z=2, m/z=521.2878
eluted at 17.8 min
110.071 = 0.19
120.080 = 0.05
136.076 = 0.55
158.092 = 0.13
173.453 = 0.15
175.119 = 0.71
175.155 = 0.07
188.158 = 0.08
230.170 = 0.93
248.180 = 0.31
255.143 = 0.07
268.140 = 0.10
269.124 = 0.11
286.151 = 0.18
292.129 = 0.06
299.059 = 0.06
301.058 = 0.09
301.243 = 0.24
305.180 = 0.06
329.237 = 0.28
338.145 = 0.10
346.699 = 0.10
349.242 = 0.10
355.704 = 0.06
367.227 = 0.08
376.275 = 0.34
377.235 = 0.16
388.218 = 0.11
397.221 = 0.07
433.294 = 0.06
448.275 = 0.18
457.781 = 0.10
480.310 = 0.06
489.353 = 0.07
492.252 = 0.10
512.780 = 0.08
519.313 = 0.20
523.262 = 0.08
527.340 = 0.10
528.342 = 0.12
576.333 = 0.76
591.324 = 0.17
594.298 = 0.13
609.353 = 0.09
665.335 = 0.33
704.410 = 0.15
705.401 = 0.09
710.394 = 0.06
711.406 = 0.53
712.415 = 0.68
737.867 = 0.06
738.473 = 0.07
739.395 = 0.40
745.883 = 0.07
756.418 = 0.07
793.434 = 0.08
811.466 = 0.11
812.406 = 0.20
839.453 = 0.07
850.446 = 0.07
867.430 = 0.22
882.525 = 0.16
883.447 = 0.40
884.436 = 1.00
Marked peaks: 175.119 y1 | 523.262 y4 | 594.298 y5 | 665.335 y6 | 377.235 b1 | 448.275 b2 | 519.313 b3 | 576.333 b4 | 739.395 b5 | 158.092 y1-NH3 | 286.151 y2-NH3 | 349.242 a1 | 711.406 a5 | 292.129 internal-AGY | 120.080 immonium F | 136.076 immonium Y | 230.170 tag ion
Call: (+229.16)-FAAGYQR
Assignment confidence: high
Not ruled out: nothing close
Error: +0.4 ppm | Matched intensity: 43% | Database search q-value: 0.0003 | Measured neutral mass: 1040.561 Da

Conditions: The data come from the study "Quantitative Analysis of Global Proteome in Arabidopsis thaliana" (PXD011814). The sample was prepared from Arabidopsis thaliana. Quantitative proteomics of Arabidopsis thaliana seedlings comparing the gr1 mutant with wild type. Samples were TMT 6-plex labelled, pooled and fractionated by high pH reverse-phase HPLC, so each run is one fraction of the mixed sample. Peptides were generated by digestion with trypsin. Instrument: Q Exactive; fragmentation: HCD.